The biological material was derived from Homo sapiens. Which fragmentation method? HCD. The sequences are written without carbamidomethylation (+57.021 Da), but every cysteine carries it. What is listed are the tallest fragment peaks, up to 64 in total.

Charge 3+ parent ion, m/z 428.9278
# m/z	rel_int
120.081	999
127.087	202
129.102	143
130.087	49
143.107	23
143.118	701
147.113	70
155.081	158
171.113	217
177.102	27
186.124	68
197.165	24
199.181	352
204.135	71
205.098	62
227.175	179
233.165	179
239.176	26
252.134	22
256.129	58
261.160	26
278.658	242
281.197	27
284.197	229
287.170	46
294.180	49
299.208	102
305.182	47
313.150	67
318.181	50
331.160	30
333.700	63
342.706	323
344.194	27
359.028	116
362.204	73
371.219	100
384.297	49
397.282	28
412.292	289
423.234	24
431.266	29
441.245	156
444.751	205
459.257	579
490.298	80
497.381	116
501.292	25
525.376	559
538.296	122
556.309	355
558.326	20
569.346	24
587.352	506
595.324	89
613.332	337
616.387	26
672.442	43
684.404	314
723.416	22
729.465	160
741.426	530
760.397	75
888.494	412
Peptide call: KGILLFGPPGTGK (confidence 99%)
Modifications: none
Elemental formula: C61H101N15O15
Calculated mass: 1283.7602 Da
Mass error: +1.1 ppm
Matched intensity: 72%
Source protein: Fidgetin-like protein 1 (FIGNL1, Q6PIW4)
Location: 435-447
Neutral mass: 1283.762 Da
Peak assignments: 120.081: immonium F; 127.087: int. GP-CO; 129.102: y1-H2O; 130.087: y1-NH3; 143.118: int. GI-CO; 147.113: y1; 155.081: int. GP; 171.113: int. GI; 177.102: int. FG-CO; 186.124: b2; 199.181: int. IL-CO; 204.135: y2; 205.098: int. FG; 227.175: int. IL; 233.165: int. LF-CO; 252.134: int. GPP; 256.129: int. PGT; 261.160: int. LF; 278.658: y6^2; 281.197: b3-H2O; 284.197: int. GIL; 287.170: y3-H2O; 299.208: b3; 305.182: y3; 313.150: int. PGTG; 318.181: int. LFG; 344.194: y4-H2O; 362.204: y4; 384.297: a4; 397.282: int. GILL; 412.292: b4; 431.266: int. LLFG; 441.245: y5-H2O; 459.257: y5; 497.381: a5; 525.376: b5; 538.296: y6-H2O; 556.309: y6; 595.324: y7-H2O; 613.332: y7; 672.442: b6; 729.465: b7; 760.397: y8